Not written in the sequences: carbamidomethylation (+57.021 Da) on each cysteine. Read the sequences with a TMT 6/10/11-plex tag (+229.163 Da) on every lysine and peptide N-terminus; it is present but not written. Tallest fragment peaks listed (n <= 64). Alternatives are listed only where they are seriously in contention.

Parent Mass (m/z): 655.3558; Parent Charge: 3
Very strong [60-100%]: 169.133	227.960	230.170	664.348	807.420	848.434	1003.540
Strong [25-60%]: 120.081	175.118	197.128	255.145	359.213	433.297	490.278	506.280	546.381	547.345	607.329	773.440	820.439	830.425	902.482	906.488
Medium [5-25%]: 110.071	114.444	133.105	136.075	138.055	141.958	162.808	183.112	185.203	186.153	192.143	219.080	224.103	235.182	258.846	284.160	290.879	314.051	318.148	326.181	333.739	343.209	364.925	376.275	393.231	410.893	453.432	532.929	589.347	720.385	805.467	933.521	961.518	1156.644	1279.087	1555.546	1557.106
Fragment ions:
- 175.118: y1+
- 343.209: y3+
- 490.278: y4+
- 589.347: y5+
- 720.385: y6+
- 807.420: y7+
- 906.488: y8+
- 1003.540: y9+
- 359.213: b1+
- 506.280: b2+
- 607.329: b3+
- 664.348: b4+
- 848.434: b6+
- 961.518: b7+
- 255.145: y2-NH3+
- 326.181: y3-NH3+
- 830.425: b6-H2O+
- 820.439: a6+
- 933.521: a7+
- 169.133: PV-CO internal
- 197.128: PV internal
- 219.080: SM internal
- 284.160: PVS internal
- 318.148: VSM internal
- 120.081: imm F
- 230.170: whole tag
Proposed peptides:
- EFTGPSLPVSMVFAPR: 0.99
Chemical formula: C88[13C]4H143N20[15N]O24S; Theoretical neutral mass: 1963.0440 Da; Precursor error: +0.8 ppm; Matched intensity: 57%; Protein match: Nuclear pore complex protein Nup98-Nup96 (Nup98-96, Q9VCH5); Protein's organism: Drosophila melanogaster; Neutral mass: 1963.046 Da

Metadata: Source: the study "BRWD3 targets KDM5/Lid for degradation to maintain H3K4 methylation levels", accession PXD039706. The sample was obtained from Drosophila melanogaster. Experimental condition: material: embryos; time: 18-24 h after egg laying; extract: anti-HA immunoprecipitation; mixed conditions: BRWD3-HA IP and Oregon-R control IP, 3 replicates each. The protease here was trypsin. The peptide ions were fragmented by HCD; the mass spectrometer was Orbitrap Fusion.